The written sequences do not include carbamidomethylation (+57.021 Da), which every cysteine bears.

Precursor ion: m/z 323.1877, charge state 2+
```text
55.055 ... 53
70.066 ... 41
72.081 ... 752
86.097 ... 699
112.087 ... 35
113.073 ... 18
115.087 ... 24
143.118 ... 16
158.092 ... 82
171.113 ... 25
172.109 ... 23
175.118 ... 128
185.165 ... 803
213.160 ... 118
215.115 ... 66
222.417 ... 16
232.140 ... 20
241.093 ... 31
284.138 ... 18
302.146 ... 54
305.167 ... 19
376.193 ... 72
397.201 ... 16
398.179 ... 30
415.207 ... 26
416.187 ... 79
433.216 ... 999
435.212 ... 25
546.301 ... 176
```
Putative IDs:
1. VLGGSGR	high, 99%
PTMs: none
Elemental formula: C26H48N10O9
Calculated mass: 644.3606 Da
Explained intensity: 93%
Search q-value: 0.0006
Protein match: Large ribosomal subunit protein uL14 (rplN, P0A473)
Protein positions: 24-30
Organism: Streptococcus pneumoniae
Measured neutral mass: 644.361 Da
Residues whose order the peaks leave open: G4-S5
Ion assignments:
* 433.22 = y5+
* 185.17 = a2+
* 72.08 = imm(V)
* 86.10 = imm(L/I)
* 546.30 = y6+
* 175.12 = y1+
* 213.16 = b2+
* 158.09 = y1-NH3+
* 416.19 = y5-NH3+
* 376.19 = y4+
* 215.12 = y2-NH3+
* 302.15 = y3-NH3+
* 112.09 = imm(R-NH3)
* 415.21 = y5-H2O+
* 171.11 = int(LG)
* 232.14 = y2+
* 143.12 = int(LG-CO)

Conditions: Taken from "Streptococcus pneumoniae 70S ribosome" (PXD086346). Origin (species): Streptococcus pneumoniae TIGR4. The study checks for ribosomal protein bL27 and its N-terminal processing in purified 70S ribosomes of Streptococcus pneumoniae. Ribosomes from wild-type TIGR4 are compared with those from a TIGR4 mutant lacking the Prp protease, one run each. The proteins underwent trypsin digestion. MS/MS acquired on Q Exactive HF.